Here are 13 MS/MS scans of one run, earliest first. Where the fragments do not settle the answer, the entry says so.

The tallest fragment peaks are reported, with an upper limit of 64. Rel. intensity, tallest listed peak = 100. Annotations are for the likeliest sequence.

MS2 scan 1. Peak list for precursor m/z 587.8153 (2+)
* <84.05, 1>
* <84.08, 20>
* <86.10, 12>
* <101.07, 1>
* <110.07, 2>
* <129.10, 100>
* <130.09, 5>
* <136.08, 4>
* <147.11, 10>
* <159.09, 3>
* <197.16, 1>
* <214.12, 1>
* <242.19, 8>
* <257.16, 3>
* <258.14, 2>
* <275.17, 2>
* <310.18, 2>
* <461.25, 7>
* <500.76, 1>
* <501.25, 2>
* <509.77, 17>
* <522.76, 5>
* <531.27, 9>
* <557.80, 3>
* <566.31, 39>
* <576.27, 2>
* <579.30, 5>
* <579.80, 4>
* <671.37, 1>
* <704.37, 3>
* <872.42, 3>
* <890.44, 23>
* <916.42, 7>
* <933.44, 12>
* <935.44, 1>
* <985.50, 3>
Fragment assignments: 147.11 y1+, 275.17 y2+, 461.25 y3+, 576.27 y4+, 704.37 y5+, 890.44 y7+, 509.77 y8++, 130.09 y1-NH3+, 257.16 y2-H2O+, 258.14 y2-NH3+, 872.42 y7-H2O+, 500.76 y8-H2O++, 501.25 y8-NH3++, 129.10 a1+, 579.30 precursor-NH3++, 84.05 immonium E-H2O, 84.08 immonium K-NH3, 86.10 immonium L/I, 101.07 immonium Q, 159.09 immonium W
Interpretation: [Carbamyl]-IKGEKDWQK
Confidence in the match: 0.99
From protein: DNA topoisomerase 1 (TOP1, P11387)
Protein positions: 435-443

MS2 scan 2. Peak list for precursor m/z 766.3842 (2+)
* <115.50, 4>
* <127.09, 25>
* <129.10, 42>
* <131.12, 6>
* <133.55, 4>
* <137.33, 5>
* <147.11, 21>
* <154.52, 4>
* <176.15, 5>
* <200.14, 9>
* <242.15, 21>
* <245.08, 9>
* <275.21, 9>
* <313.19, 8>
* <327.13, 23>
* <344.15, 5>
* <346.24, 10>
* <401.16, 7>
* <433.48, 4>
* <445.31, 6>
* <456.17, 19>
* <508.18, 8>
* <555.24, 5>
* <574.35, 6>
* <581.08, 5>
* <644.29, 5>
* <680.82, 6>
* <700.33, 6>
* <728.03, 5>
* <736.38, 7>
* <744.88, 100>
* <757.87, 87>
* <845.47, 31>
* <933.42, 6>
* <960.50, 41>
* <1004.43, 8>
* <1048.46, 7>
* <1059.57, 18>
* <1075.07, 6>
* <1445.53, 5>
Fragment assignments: 147.11 y1+, 275.21 y2+, 346.24 y3+, 445.31 y4+, 574.35 y5+, 845.47 y8+, 960.50 y9+, 1059.57 y10+, 680.82 y13++, 344.15 b3+, 129.10 y1-H2O+, 327.13 b3-NH3+, 456.17 b4-NH3+, 555.24 b5-NH3+, 757.87 precursor-NH3++, 200.14 int AK, 245.08 int DE, 401.16 int GDEV
Interpretation: [Carbamyl]-KGDEVDGVDEVAKK
Confidence in the match: 0.99
From protein: Poly [ADP-ribose] polymerase 1 (PARP1, P09874)
Protein positions: 209-222

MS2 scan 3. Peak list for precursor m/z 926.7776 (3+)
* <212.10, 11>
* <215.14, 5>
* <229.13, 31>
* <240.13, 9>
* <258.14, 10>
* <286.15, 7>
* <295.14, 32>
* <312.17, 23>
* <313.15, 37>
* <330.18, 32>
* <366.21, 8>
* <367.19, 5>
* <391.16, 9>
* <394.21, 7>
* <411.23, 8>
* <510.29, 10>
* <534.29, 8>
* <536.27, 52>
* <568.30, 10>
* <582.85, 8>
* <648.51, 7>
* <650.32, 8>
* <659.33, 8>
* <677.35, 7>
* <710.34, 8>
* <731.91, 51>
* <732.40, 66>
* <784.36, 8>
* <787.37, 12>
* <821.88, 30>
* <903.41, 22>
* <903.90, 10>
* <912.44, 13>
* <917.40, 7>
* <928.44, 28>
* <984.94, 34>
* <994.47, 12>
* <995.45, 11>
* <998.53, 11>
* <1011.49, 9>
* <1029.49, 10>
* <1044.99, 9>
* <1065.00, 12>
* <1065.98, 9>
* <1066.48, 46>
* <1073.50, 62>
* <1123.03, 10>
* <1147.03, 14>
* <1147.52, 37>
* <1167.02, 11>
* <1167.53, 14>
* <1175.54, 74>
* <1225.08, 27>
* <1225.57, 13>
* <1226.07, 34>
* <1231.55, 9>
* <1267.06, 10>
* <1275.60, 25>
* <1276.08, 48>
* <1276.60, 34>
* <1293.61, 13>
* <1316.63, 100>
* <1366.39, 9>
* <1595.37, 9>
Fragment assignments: 536.27 y4+, 650.32 y5+, 787.37 y6+, 1029.49 y8+, 1293.61 y10+, 994.47 y16++, 1044.99 y17++, 1073.50 y18++, 1147.03 y19++, 1175.54 y20++, 1225.08 y21++, 1275.60 y22++, 229.13 b2+, 330.18 b3+, 1065.00 b19++, 1316.63 b23++, 258.14 y2-H2O+, 1011.49 y8-H2O+, 1276.60 y10-NH3+, 928.44 y15-H2O++, 1167.02 y20-NH3++, 1267.06 y22-NH3++, 212.10 b2-NH3+, 312.17 b3-H2O+, 313.15 b3-NH3+, 411.23 b4-H2O+, 215.14 int IT
Interpretation: [Carbamyl]-GKTVGFGTNNSEHITYLEHNPYEK
Confidence in the match: 0.98
From protein: Cell division cycle 5-like protein (CDC5L, Q99459)
Protein positions: 600-623

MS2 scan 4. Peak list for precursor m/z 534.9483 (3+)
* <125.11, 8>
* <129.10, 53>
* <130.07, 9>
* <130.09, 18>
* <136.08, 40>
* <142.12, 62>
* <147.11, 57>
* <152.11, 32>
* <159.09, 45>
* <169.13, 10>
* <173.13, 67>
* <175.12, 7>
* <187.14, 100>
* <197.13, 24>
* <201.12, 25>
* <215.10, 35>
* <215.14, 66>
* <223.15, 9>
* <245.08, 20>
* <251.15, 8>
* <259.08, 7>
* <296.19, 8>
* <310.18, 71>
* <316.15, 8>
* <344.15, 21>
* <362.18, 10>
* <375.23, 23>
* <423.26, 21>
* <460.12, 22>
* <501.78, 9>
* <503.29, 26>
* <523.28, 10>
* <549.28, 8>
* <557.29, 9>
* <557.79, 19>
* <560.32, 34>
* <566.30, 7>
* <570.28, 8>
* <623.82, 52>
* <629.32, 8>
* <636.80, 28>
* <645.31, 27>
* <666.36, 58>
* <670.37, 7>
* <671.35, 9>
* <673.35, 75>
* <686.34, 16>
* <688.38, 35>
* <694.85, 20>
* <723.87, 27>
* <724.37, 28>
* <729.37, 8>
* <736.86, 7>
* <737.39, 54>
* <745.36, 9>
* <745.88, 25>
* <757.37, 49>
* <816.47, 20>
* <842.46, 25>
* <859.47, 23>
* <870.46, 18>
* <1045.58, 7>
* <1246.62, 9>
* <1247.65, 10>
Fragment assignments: 147.11 y1+, 310.18 y2+, 423.26 y3+, 560.32 y4+, 688.38 y5+, 816.47 y6+, 501.78 y7++, 566.30 y8++, 1246.62 y9+, 623.82 y9++, 673.35 y10++, 723.87 y11++, 130.09 y1-NH3+, 671.35 y5-NH3+, 557.29 y8-H2O++, 129.10 a1+, 316.15 int TVD, 344.15 int VDE, 136.08 immonium Y, 159.09 immonium W, 724.37 y11++ 13C
Interpretation: [Carbamyl]-LTVDEWKQHIYK
Confidence in the match: 0.99
From protein: Mitogen-activated protein kinase 13 (MAPK13, O15264)
Protein positions: 333-344

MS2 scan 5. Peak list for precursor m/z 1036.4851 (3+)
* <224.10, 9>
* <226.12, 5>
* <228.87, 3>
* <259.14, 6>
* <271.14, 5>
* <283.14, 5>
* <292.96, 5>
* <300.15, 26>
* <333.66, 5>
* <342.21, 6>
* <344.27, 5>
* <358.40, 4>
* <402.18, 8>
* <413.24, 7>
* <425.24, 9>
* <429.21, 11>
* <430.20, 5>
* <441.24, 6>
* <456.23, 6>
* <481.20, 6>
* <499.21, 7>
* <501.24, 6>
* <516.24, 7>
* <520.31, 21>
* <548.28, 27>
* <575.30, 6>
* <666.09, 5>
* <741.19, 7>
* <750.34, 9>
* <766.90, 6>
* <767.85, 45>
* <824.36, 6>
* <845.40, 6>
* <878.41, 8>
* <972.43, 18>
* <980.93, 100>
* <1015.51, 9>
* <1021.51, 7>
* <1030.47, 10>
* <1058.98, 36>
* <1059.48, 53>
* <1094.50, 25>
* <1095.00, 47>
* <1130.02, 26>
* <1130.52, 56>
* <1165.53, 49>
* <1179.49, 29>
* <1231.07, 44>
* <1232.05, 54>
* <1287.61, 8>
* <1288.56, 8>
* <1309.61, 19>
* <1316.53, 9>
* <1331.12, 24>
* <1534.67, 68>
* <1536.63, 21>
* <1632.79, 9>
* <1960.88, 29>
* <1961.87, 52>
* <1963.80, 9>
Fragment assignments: 548.28 y4+, 750.34 y6+, 878.41 y7+, 1179.49 y10+, 1316.53 y11+, 1536.63 y13+, 1960.88 y17+, 980.93 y17++, 1030.47 y18++, 1058.98 y19++, 1094.50 y20++, 1130.02 y21++, 1165.53 y22++, 1231.07 y23++, 1287.61 y24++, 1331.12 y25++, 972.43 y17-NH3++, 429.21 b4-H2O+, 516.24 b5-H2O+, 271.14 int AAAG, 425.24 int PVVE, 1059.48 y19++ 13C, 1095.00 y20++ 13C, 1130.52 y21++ 13C, 1961.87 y17+ 13C
Interpretation: [Carbamyl]-STSKSIMAAAGVPVVEGYHGEDQSDQC[Carbamidomethyl]LK
Confidence in the match: 0.95
Other possibilities: STSK[Carbamyl]SIMAAAGVPVVEGYHGEDQSDQC[Carbamidomethyl]LK (0.05)
From protein: Methylcrotonoyl-CoA carboxylase subunit alpha, mitochondrial (MCCC1, Q96RQ3)
Protein positions: 164-192

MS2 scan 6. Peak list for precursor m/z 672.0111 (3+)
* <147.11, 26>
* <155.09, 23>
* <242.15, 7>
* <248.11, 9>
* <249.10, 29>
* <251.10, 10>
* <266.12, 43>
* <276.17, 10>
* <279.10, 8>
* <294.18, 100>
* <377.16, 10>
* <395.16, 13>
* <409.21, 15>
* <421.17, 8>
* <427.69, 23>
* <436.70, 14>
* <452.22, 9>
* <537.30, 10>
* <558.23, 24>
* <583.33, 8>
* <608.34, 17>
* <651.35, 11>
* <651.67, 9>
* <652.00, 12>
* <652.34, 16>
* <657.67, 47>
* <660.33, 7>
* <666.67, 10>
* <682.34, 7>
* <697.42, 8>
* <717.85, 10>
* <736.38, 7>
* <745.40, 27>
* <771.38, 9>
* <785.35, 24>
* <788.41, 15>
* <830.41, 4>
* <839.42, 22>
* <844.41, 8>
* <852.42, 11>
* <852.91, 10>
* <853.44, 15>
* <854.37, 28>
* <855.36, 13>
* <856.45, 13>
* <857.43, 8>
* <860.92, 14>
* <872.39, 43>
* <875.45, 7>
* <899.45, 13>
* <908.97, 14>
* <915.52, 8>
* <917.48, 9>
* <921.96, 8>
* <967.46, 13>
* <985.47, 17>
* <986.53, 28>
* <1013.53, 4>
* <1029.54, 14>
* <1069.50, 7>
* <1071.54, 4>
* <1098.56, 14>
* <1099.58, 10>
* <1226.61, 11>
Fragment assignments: 147.11 y1+, 294.18 y2+, 409.21 y3+, 651.35 y5+, 788.41 y6+, 1029.54 y8+, 266.12 b2+, 395.16 b3+, 558.23 b4+, 785.35 b6+, 872.39 b7+, 436.70 b7++, 985.47 b8+, 1098.56 b9+, 1226.61 b10+, 682.34 b11++, 717.85 b12++, 860.92 b14++, 276.17 y2-H2O+, 771.38 y6-NH3+, 248.11 b2-H2O+, 249.10 b2-NH3+, 377.16 b3-H2O+, 854.37 b7-H2O+, 855.36 b7-NH3+, 427.69 b7-H2O++, 967.46 b8-H2O+, 852.42 b14-NH3++, 242.15 int LQ, 421.17 int QEY
Interpretation: HQEYLNSILQHAK[Carbamyl]DFK
Confidence in the match: 0.99

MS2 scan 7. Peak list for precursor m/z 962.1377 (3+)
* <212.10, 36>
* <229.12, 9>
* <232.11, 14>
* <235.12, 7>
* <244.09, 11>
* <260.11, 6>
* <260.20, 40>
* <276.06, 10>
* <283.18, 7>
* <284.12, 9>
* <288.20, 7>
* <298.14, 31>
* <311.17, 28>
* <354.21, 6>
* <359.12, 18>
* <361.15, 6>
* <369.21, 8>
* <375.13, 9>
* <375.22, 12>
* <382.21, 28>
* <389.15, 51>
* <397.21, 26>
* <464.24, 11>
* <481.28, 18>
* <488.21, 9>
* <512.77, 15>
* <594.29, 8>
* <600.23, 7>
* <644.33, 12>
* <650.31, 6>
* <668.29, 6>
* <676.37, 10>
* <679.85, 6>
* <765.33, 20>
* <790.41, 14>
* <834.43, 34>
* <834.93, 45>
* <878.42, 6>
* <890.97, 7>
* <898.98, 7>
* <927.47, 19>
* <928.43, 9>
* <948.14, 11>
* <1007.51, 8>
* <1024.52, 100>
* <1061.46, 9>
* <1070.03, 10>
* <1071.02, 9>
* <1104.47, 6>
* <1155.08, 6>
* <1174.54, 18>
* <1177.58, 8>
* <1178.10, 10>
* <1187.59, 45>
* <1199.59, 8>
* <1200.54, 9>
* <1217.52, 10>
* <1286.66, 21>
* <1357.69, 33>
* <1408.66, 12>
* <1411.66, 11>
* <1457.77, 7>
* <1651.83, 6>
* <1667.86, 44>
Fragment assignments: 260.20 y2+, 375.22 y3+, 676.37 y6+, 790.41 y7+, 927.47 y8+, 464.24 y8++, 1024.52 y9+, 512.77 y9++, 1187.59 y10+, 594.29 y10++, 1286.66 y11+, 1357.69 y12+, 1667.86 y15+, 834.43 y15++, 890.97 y16++, 1070.03 y19++, 229.12 b2+, 389.15 b3+, 488.21 b4+, 1104.47 b9+, 1007.51 y9-NH3+, 1200.54 b10-NH3+, 361.15 a3+, 212.10 int PN, 232.11 int C[Carbamidomethyl]V-CO, 235.12 int PH, 244.09 int NE, 260.11 int C[Carbamidomethyl]V, 276.06 int DC[Carbamidomethyl], 311.17 int PNV, 359.12 int NED, 375.13 int DC[Carbamidomethyl]V, 382.21 int PNVA, 481.28 int PNVAV, 644.33 int PNVAVY, 650.31 int PHNGMI, 834.93 y15++ 13C
Interpretation: IDC[Carbamidomethyl]VSK[Carbamyl]NEDIPNVAVYPHNGMIDLK
Confidence in the match: 0.60
Other possibilities: [Carbamyl]-IDC[Carbamidomethyl]VSKNEDIPNVAVYPHNGMIDLK (0.35)
From protein: Sodium/potassium-transporting ATPase subunit beta-3 (ATP1B3, P54709)
Protein positions: 189-213

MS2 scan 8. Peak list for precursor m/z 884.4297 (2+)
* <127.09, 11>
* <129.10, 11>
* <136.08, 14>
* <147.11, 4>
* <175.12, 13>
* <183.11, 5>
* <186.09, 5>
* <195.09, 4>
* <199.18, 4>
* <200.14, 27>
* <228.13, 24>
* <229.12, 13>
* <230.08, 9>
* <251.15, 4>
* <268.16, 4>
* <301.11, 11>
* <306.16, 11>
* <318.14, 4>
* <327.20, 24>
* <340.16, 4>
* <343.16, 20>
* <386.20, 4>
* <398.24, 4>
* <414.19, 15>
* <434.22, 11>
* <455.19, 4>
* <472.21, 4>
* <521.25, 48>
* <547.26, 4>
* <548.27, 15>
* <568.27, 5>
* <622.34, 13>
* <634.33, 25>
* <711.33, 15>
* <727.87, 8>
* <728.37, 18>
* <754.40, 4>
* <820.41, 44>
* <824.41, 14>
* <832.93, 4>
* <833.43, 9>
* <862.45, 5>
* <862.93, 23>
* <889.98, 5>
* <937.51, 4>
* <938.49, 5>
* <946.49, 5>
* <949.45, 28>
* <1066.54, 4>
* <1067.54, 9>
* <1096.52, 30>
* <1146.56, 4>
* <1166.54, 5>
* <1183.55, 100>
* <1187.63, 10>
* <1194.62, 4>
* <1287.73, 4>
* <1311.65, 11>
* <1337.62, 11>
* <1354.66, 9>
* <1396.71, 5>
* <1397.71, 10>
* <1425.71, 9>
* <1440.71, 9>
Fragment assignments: 175.12 y1+, 306.16 y2+, 434.22 y3+, 521.25 y4+, 634.33 y5+, 820.41 y6+, 949.45 y7+, 1096.52 y8+, 1183.55 y9+, 1354.66 y10+, 1425.71 y11+, 229.12 b2+, 343.16 b3+, 414.19 b4+, 1166.54 y9-NH3+, 1337.62 y10-NH3+, 568.27 b5-NH3+, 386.20 a4+, 186.09 int NA, 230.08 int DN, 301.11 int DNA, 472.21 int DNAK[Carbamyl]
Interpretation: IDNAK[Carbamyl]SFEWLSQMR
Confidence in the match: 0.99
From protein: Cytoplasmic dynein 1 heavy chain 1 (DYNC1H1, Q14204)
Protein positions: 1830-1843

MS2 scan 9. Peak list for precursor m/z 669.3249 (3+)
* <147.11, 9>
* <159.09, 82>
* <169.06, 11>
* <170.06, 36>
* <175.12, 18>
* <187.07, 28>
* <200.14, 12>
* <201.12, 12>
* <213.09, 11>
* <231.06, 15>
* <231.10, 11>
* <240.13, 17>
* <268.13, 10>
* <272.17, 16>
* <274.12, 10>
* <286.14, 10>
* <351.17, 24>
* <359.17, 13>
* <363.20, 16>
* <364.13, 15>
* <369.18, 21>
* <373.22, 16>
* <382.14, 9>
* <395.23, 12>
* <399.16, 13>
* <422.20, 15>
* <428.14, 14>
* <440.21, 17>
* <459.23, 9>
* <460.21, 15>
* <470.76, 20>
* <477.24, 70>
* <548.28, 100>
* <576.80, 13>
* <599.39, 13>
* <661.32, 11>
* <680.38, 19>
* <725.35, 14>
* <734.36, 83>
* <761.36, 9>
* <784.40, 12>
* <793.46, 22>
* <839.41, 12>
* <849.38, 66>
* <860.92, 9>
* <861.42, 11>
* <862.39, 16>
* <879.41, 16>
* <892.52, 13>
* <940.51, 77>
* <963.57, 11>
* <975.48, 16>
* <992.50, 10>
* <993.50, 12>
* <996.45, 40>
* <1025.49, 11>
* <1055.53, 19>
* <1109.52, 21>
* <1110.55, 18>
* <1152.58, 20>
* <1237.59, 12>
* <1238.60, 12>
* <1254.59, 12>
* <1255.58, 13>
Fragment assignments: 175.12 y1+, 363.20 y3+, 477.24 y4+, 548.28 y5+, 734.36 y6+, 849.38 y7+, 996.45 y8+, 860.92 y14++, 187.07 b2+, 286.14 b3+, 459.23 y4-H2O+, 460.21 y4-NH3+, 359.17 y6-NH3++, 169.06 b2-H2O+, 268.13 b3-H2O+, 369.18 b4-H2O+, 440.21 b5-H2O+, 879.41 b8-H2O+, 992.50 b9-H2O+, 1254.59 b11-H2O+, 1255.58 b11-NH3+, 201.12 int VT, 159.09 immonium W, 861.42 y14++ 13C
Interpretation: EGVTAMHK[Carbamyl]LFDWANTSR
Confidence in the match: 0.99

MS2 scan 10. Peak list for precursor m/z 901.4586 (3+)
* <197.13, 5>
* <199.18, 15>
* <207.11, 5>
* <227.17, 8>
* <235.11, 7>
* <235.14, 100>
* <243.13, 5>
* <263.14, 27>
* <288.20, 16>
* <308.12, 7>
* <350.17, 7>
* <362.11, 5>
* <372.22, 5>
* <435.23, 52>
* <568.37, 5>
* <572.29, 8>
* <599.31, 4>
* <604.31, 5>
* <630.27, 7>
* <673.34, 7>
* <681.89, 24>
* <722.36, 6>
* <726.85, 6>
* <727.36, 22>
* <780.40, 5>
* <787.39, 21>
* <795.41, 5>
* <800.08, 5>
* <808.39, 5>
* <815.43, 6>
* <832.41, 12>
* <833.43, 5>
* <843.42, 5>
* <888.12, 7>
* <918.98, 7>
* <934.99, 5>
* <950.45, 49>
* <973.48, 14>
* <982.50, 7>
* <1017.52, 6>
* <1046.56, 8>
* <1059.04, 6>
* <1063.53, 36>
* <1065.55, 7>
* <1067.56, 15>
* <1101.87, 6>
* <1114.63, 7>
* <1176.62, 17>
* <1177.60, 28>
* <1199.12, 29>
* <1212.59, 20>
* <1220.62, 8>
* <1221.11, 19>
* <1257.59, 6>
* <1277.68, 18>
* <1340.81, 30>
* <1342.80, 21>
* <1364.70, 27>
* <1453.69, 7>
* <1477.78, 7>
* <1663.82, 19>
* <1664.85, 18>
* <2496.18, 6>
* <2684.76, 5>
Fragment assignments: 435.23 y3+, 572.29 y4+, 673.34 y5+, 787.39 y6+, 950.45 y7+, 1063.53 y8+, 1176.62 y9+, 1277.68 y10+, 1364.70 y11+, 1477.78 y12+, 1663.82 y14+, 832.41 y14++, 1199.12 y21++, 795.41 y13-NH3++, 308.12 int SGY
Interpretation: [Carbamyl]-YVSGYGLQKGELSTLLYNTHPYR
Confidence in the match: 0.95
From protein: GPI-anchor transamidase component PIGT (PIGT, Q969N2)
Protein positions: 357-379

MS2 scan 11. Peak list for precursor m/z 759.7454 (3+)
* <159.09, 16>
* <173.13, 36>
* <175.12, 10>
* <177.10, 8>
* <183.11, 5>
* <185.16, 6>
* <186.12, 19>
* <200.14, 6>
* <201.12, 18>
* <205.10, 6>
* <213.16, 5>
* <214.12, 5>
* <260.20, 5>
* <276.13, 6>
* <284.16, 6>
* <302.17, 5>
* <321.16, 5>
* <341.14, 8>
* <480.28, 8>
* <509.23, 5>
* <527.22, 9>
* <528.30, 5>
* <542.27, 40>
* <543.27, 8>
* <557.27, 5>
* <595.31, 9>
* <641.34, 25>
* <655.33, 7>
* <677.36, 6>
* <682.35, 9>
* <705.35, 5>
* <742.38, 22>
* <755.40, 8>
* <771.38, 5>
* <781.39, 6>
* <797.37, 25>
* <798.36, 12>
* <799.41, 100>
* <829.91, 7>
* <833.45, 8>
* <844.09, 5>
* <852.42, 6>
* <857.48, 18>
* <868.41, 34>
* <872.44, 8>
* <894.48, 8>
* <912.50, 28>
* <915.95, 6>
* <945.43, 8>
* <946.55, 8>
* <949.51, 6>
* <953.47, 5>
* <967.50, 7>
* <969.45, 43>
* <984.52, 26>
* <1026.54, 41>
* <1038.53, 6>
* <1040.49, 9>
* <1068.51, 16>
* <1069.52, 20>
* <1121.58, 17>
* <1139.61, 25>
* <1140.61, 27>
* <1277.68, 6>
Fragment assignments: 175.12 y1+, 542.27 y4+, 641.34 y5+, 742.38 y6+, 799.41 y7+, 912.50 y8+, 1026.54 y9+, 1139.61 y10+, 214.12 b2+, 682.35 b6+, 868.41 b7+, 967.50 b8+, 321.16 y2-NH3+, 781.39 y7-H2O+, 894.48 y8-H2O+, 1121.58 b9-NH3+, 186.12 a2+, 173.13 int TV-CO, 177.10 int GF-CO, 183.11 int TV-H2O, 201.12 int TV, 205.10 int GF, 341.14 int PDQ, 527.22 int PDQW, 159.09 immonium W, 1140.61 y10+ 13C
Interpretation: NVKPDQWVK[Carbamyl]LNLGTVGFYR
Confidence in the match: 0.98
From protein: Puromycin-sensitive aminopeptidase (NPEPPS, P55786)
Protein positions: 572-590

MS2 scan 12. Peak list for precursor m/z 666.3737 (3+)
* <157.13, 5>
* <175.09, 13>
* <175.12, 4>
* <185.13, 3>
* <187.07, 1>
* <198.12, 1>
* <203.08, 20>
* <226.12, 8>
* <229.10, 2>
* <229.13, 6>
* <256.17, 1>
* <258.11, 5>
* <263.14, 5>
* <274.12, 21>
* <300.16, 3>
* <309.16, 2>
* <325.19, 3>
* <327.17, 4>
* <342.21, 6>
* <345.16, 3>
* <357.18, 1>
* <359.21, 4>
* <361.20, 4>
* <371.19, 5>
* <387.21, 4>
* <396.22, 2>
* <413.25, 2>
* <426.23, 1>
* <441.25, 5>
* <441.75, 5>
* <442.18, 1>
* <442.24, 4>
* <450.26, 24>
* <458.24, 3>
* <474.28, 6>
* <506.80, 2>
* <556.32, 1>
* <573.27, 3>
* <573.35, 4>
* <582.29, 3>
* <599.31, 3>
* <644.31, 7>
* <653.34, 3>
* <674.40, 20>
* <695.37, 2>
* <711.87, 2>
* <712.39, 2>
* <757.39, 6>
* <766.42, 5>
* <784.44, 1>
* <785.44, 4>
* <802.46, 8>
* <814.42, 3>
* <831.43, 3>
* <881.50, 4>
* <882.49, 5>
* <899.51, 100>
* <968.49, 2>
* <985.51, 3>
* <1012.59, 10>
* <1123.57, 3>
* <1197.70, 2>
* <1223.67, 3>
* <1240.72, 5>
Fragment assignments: 175.12 y1+, 361.20 y2+, 474.28 y3+, 573.35 y4+, 674.40 y5+, 802.46 y6+, 899.51 y7+, 450.26 y7++, 1012.59 y8+, 506.80 y8++, 1240.72 y10+, 203.08 b2+, 274.12 b3+, 387.21 b4+, 458.24 b5+, 573.27 b6+, 644.31 b7+, 757.39 b8+, 814.42 b9+, 985.51 b10+, 229.13 y3-NH3++, 784.44 y6-H2O+, 881.50 y7-H2O+, 882.49 y7-NH3+, 441.25 y7-H2O++, 441.75 y7-NH3++, 968.49 b10-NH3+, 175.09 a2+, 359.21 a4+, 157.13 int AI-CO, 185.13 int AI, 187.07 int AD, 198.12 int PQ-CO, 226.12 int PQ, 256.17 int AIA, 258.11 int ADA, 300.16 int IAD, 309.16 int PQT-H2O, 327.17 int PQT, 342.21 int LGK[Carbamyl], 357.18 int DALG, 371.19 int AIAD, 413.25 int ALGK[Carbamyl], 426.23 int PQTV
Interpretation: AMAIADALGK[Carbamyl]IPQTVLWR
Confidence in the match: 0.99

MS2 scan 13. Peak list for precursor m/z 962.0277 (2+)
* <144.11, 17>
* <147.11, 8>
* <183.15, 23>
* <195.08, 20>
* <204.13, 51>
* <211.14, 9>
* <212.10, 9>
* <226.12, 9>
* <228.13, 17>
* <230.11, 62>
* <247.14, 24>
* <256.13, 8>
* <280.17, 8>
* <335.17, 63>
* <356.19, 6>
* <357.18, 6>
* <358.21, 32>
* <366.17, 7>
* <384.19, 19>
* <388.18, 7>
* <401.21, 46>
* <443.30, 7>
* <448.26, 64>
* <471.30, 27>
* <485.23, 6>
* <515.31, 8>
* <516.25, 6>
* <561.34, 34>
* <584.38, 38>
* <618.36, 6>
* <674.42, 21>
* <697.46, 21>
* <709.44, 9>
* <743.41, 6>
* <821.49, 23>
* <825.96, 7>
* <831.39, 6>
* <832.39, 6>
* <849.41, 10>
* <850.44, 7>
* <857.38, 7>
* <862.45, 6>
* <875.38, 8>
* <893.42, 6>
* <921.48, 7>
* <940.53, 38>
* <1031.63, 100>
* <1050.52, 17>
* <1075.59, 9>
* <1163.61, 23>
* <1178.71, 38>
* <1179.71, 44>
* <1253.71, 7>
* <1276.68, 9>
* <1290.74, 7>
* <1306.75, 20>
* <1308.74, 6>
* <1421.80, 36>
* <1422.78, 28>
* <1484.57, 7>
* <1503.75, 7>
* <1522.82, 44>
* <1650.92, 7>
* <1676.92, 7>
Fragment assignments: 147.11 y1+, 204.13 y2+, 335.17 y3+, 448.26 y4+, 561.34 y5+, 674.42 y6+, 821.49 y7+, 1031.63 y9+, 1178.71 y10+, 1306.75 y11+, 1522.82 y13+, 230.11 b2+, 401.21 b3+, 1676.92 y14-NH3+, 212.10 b2-H2O+, 384.19 b3-NH3+, 485.23 b4-NH3+, 875.38 b7-NH3+, 183.15 int PL-CO, 211.14 int PL, 358.21 int FPL, 388.18 int K[Carbamyl]TD, 471.30 int PLFL, 584.38 int PLFLI, 697.46 int PLFLII, 1179.71 y10+ 13C
Interpretation: TQK[Carbamyl]TDQFPLFLIIMGK
Confidence in the match: 0.60
Other possibilities: [Carbamyl]-TQKTDQFPLFLIIMGK (0.40)
From protein: FAS-associated factor 1 (FAF1, Q9UNN5)
Protein positions: 442-457

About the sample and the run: The sample was obtained from Homo sapiens. The sample: strain: LoVo. The proteins had been digested by trypsin. Note that fragmentation was by HCD.